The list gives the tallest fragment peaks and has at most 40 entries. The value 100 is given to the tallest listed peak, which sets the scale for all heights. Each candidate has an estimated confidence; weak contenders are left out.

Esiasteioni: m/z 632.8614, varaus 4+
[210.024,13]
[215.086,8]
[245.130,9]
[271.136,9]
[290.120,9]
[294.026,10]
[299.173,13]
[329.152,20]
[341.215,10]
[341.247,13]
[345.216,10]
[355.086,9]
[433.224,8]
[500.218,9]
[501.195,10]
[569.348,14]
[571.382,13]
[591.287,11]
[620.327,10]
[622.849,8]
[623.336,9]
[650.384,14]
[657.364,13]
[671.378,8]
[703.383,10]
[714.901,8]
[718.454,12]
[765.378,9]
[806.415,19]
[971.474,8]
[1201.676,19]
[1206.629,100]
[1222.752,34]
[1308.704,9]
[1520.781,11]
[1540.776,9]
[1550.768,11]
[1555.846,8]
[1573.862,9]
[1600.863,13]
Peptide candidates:
1. KVITPSSTVAMKPMELPFIITPK, probability 60%
2. something unlisted, probability 40%
Fragment ions:
- y3, 345.22
- y5, 571.38
- y6, 718.45
- b15, 1600.86

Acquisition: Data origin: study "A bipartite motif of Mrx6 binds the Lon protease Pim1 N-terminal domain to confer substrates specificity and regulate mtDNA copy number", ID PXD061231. The biological source of the sample is Saccharomyces cerevisiae. Conditions of this sample: material: mitochondria. Proteins were subjected to digestion with trypsin. Run on impact II. The software merged each recognised isotope cluster into one peak at charge 1.